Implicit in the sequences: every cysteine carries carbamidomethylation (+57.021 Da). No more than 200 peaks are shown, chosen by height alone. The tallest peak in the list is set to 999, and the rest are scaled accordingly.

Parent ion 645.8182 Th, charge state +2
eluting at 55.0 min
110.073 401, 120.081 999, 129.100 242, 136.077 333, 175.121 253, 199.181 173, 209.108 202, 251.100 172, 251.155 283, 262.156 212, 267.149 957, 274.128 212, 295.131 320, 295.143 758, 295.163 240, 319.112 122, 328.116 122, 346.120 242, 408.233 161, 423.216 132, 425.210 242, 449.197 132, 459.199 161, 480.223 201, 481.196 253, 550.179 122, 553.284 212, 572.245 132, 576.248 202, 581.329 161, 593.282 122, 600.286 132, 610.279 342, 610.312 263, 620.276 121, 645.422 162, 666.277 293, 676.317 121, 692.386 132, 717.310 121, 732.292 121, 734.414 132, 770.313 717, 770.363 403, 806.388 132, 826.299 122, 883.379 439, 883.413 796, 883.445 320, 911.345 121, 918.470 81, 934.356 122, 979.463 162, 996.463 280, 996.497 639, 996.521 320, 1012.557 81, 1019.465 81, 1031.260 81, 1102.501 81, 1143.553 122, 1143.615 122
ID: FFLLCGQYSR - 99%
Modifications: only the fixed ones | Formula: C60H87N15O15S | Theoretical neutral mass: 1289.6227 Da | Precursor error: -0.6 ppm | Explained intensity: 44% | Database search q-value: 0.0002 | Organism: Mus musculus | Precursor neutral mass: 1289.622 Da
Fragment annotation:
mz,ion
175.121,y1+ +R
262.156,y2+ +S
425.210,y3+ +Y
553.284,y4+ +Q
770.313,y6+ +CG
883.413,y7+ +L
996.497,y8+ +L
1143.553,y9+ +F
295.143,b2+ +FF
408.233,b3+ +L
979.463,y8-NH3+
267.149,a2+
346.120,internal-CGQ
120.081,imm. F
136.077,imm. Y

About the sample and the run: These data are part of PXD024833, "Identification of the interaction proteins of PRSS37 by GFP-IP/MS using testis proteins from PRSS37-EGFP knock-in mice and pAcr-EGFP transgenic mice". The biological material was derived from Mus musculus. Peptides were produced with trypsin as the protease. Acquisition instrument: TripleTOF 5600.